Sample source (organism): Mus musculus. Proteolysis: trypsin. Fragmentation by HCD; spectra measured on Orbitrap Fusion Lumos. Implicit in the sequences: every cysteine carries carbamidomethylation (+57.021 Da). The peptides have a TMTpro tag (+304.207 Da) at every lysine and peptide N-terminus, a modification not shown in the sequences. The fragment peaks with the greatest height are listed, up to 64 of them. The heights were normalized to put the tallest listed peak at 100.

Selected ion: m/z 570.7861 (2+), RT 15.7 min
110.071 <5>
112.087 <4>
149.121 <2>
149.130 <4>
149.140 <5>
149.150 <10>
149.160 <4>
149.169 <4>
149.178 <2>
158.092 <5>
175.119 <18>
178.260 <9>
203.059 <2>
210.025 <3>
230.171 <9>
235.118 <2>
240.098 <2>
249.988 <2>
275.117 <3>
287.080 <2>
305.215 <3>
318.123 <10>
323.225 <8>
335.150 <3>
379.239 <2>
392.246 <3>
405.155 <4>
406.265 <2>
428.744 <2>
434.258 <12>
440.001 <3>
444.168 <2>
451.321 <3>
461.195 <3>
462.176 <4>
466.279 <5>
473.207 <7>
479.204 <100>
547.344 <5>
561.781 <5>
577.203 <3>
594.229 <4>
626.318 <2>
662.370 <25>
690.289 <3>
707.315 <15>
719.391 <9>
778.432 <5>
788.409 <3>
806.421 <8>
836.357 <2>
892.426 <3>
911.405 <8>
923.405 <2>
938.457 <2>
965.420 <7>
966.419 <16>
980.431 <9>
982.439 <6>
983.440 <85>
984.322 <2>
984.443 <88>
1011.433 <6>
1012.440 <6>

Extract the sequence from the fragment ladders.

With a charge of 2+, the precursor at m/z 570.7861 amounts to 1139.558 Da as a neutral molecule.

Starting from water plus a proton (19.018), the y series reads from the C-terminus:
y1 175.119: +156.101 = R
y2 335.150: +160.031 = C(+57.02)
y4 479.204: +144.054 = perhaps G + S (order unknown)
y5 594.229: +115.025 = D
y6 707.315: +113.086 = L/I
The last y ion falls 433.25 short of MH+, which corresponds to E with the terminal +304.21

Series: b; read from: N-terminus; start: a proton (1.007):
b1 434.258: +433.251 = E with the terminal +304.21
b2 547.344: +113.086 = L/I
b3 662.370: +115.026 = D
b4 719.391: +57.021 = G
b5 806.421: +87.030 = S
Difference between MH+ less water and the last b ion: 316.13 = perhaps C(+57.02) + R (order unknown)

ELDGSCR is the matched peptide, and its calculated mass is 1139.557 Da. The ladders do not distinguish L from I.

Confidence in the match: firm, 99%
Assignments:
imm R-NH3 112.09
y1-NH3 158.09
y1 175.12
tag ion 305.22
y2-NH3 318.12
y2 335.15
y3-NH3 405.16
a1 406.27
b1 434.26
y4-H2O 461.20
y4-NH3 462.18
y4 479.20
b2 547.34
p-H2O++ 561.78
y5-NH3 577.20
y5 594.23
b3 662.37
y6-NH3 690.29
y6 707.32
b4 719.39
a5 778.43
b5-H2O 788.41
b5 806.42